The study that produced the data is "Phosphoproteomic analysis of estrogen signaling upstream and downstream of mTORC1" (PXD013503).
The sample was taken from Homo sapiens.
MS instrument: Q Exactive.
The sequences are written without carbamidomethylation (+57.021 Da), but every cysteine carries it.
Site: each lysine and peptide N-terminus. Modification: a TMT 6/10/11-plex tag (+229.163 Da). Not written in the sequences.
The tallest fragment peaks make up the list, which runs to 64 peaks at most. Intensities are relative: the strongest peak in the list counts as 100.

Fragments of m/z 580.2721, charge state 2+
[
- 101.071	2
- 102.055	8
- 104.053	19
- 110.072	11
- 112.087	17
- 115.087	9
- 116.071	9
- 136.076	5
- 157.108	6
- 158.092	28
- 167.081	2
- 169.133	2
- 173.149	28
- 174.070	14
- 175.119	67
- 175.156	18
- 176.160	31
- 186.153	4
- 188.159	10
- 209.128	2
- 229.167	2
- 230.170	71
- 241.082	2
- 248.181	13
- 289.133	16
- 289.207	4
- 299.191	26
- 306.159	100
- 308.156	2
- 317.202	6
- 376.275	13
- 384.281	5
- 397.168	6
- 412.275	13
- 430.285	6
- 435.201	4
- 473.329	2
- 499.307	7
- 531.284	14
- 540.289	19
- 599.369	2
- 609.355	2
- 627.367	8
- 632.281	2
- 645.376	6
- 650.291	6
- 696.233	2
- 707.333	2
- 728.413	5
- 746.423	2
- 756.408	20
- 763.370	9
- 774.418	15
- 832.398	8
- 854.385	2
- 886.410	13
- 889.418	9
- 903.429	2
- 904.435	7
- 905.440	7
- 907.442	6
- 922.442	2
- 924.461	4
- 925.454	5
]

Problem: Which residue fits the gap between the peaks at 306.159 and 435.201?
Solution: The residue mass of glutamate (E) is 129.043, which matches the gap of 129.042.

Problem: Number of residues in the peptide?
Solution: The peptide is 7 residues long.

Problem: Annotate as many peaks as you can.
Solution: {"y1 +R": 175.119, "y2 +M": 306.159, "y3 +E": 435.201, "y5 +SQ": 650.291, "y6 +L": 763.370, "b1 +S(+79.97)": 397.168, "b5": 854.385, "y1-18": 157.108, "y1-17": 158.092, "y2-17": 289.133, "y5-18": 632.281, "b2-98": 412.275, "b3-98": 499.307, "b4-98": 627.367, "b4-18": 707.333, "b5-98": 756.408, "parent-98^2": 531.284, "Imm-Q": 101.071, "Imm-E": 102.055, "Imm-M": 104.053, "Imm-R-17": 112.087, "whole tag": 230.170}

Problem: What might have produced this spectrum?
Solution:
1. S(+79.97)LSQEMR - highly likely

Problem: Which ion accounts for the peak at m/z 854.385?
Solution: The signal at m/z 854.385 is annotated b5: the first 5 residues (SLSQE), charge 1+.